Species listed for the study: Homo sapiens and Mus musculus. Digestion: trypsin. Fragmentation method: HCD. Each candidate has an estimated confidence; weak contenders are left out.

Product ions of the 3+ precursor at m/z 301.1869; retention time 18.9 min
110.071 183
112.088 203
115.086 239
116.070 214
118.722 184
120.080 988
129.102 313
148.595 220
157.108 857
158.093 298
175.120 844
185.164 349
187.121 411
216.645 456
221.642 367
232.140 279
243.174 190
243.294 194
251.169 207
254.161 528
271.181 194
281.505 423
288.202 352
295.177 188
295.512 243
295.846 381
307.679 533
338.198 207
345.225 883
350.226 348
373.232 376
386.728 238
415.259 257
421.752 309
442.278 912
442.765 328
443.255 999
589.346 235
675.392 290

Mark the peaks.
| m/z | ion |
|---|---|
| 175.120 | y1 +R |
| 288.202 | y2 +L |
| 345.225 | y3 +G |
| 442.278 | y4 +P |
| 221.642 | y4(2+) |
| 589.346 | y5 +F |
| 295.177 | y5(2+) |
| 373.232 | y6(2+) +R |
| 157.108 | b2(2+) +RR |
| 307.679 | b5(2+) +FPG |
| 158.093 | y1-NH3 |
| 271.181 | y2-NH3 |
| 148.595 | b2-NH3(2+) |
| 443.255 | b3-NH3 |
| 295.512 | p-NH3(3+) |
| 112.088 | immonium R-NH3 |
| 120.080 | immonium F |

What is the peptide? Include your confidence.
RRFPGLR
ID confidence: 99%

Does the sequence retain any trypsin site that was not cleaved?
2, after R1 and R2.